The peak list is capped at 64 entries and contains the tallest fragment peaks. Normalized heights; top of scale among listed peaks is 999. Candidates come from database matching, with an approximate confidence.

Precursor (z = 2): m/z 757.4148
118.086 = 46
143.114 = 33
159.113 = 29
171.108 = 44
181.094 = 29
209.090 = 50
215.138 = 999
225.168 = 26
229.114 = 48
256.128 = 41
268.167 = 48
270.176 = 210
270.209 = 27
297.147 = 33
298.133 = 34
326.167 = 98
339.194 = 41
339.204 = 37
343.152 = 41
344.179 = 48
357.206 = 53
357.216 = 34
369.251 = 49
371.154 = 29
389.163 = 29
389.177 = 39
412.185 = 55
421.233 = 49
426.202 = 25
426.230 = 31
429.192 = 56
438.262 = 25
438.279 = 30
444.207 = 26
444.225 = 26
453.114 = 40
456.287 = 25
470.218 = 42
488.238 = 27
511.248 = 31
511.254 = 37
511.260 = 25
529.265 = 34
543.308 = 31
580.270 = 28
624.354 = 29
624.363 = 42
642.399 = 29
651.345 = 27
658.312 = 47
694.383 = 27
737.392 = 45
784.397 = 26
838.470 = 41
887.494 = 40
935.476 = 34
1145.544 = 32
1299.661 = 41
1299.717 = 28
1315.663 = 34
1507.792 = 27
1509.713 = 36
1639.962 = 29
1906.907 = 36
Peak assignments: 118.09: y1, 215.14: y2, 344.18: y3, 658.31: y6, 1145.54: y11, 171.11: b2, 270.18: b3, 369.25: b4, 456.29: b5, 543.31: b6, 642.40: b7, 1299.66: b13, 326.17: y3-H2O, 438.28: b5-H2O, 624.36: b7-H2O, 838.47: b9-H2O, 143.11: a2, 229.11: internal VE, 389.16: internal SSVD, 444.21: internal QSVE
Top candidate: GLVVSSVDVQSVEPV, probability 99%
Modifications: none | Molecular formula: C66H112N16O24 | Intensity explained: 56% | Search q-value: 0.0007 | Neutral mass: 1512.815 Da

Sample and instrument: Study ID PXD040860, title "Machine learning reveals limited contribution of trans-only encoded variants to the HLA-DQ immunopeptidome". The sample originates from Homo sapiens. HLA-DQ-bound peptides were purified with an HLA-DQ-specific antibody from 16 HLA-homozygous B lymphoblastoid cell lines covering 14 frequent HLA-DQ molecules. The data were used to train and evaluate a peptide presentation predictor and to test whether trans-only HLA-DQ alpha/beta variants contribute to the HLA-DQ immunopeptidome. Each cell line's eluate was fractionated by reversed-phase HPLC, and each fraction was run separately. Conditions of this sample: run type: fraction series; strain: IHW09060; material: HLA-homozygous B lymphoblastoid cells; medium: RPMI with 15% fetal bovine serum and sodium pyruvate; extract: HLA-DQ-bound peptides (SPVL3 antibody affinity eluate); fraction: RP-HPLC fraction 22. Take into account that no protease digestion was applied to these peptides. Measurements were performed with TripleTOF 5600 as the instrument.